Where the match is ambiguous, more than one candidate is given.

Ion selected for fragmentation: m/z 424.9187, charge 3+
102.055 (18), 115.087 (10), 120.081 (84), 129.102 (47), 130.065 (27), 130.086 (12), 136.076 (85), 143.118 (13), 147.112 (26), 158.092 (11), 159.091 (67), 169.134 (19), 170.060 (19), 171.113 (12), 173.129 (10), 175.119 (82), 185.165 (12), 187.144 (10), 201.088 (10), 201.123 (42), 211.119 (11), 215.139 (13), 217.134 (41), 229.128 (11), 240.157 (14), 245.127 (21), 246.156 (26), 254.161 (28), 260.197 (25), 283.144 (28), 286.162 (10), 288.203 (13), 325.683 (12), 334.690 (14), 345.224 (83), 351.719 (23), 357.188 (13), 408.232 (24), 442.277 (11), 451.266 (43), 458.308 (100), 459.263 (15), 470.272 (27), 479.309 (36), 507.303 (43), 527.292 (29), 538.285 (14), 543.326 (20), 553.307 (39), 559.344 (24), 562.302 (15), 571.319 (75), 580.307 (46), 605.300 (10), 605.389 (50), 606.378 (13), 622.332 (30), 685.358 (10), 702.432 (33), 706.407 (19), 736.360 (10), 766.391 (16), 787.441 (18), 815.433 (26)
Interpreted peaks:
m/z 102.055: Imm-E
m/z 120.081: Imm-F
m/z 143.118: internal VA-CO
m/z 158.092: y1-NH3
m/z 171.113: internal VA
m/z 175.119: y1
m/z 187.144: internal LT-CO
m/z 211.119: b2-NH3
m/z 215.139: internal LT
m/z 217.134: internal PF-CO
m/z 229.128: y2-NH3
m/z 245.127: internal PF
m/z 246.156: y2
m/z 286.162: b5^2+
m/z 325.683: b6-H2O^2+
m/z 334.690: b6^2+
m/z 345.224: y3
m/z 351.719: y6^2+
m/z 357.188: b3
m/z 442.277: a4
m/z 458.308: y4
m/z 459.263: internal LTPF
m/z 470.272: b4
m/z 543.326: a5
m/z 553.307: b5-H2O
m/z 571.319: b5
m/z 702.432: y6
Interpretation: ARELTPFIVAR
Probability correct: 99%
Modifications: none; Molecular formula: C58H97N17O15; Theoretical neutral mass: 1271.7350 Da; Mass error: -0.6 ppm; Bond coverage: 8 of 10; Stretches of unproven order: A1-E3

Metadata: Organism(s): Frankia alni. Sample conditions: strain: ACN14a. Proteolytic enzyme: trypsin. Tandem mass spectra were obtained on Q Exactive HF.